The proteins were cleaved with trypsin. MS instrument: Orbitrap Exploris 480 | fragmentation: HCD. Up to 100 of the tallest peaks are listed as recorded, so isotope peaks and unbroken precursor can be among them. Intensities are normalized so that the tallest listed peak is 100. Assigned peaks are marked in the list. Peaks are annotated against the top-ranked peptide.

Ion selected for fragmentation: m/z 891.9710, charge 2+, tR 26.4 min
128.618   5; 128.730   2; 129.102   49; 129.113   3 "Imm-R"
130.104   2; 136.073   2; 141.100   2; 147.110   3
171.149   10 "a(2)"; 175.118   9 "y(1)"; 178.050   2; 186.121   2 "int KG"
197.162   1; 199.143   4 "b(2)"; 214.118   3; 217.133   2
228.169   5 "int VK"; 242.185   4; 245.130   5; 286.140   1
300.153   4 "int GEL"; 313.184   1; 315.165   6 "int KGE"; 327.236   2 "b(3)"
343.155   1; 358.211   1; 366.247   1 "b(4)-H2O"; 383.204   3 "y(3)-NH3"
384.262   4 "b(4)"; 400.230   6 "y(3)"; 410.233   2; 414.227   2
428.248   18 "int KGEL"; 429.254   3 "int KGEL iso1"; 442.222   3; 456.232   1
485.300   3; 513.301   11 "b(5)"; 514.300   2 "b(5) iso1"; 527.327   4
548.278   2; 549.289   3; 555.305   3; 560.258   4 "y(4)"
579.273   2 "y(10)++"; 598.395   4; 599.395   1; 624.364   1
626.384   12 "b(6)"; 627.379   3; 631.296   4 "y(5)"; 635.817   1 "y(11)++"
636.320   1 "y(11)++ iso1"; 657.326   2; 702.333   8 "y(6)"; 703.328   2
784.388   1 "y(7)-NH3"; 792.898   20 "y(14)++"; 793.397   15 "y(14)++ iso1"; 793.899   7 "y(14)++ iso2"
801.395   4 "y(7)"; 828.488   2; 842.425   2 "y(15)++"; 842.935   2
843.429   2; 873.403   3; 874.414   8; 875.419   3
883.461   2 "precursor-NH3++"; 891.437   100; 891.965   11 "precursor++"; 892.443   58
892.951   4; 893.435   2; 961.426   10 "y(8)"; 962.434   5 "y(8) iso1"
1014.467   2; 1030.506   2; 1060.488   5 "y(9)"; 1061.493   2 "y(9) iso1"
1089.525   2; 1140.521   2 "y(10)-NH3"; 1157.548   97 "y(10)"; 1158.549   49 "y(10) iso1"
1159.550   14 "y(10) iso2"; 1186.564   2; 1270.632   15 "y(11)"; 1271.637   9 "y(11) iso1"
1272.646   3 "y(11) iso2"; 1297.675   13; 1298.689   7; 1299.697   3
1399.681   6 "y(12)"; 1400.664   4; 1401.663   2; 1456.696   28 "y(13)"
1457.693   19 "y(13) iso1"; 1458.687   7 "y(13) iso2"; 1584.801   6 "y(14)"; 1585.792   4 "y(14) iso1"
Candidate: VVKGELPVC[+57.0215]VAAC[+57.0215]PQR
Est. probability: 99%
Modifications: carbamidomethylation on C9 and carbamidomethylation on C13
Theoretical neutral mass: 1781.9280 Da
Precursor mass error: -0.3 ppm
Matched intensity: 58%
Bond coverage: 14 of 15
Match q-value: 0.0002
Measured neutral mass: 1781.927 Da
Residues whose order the peaks leave open: P14-Q15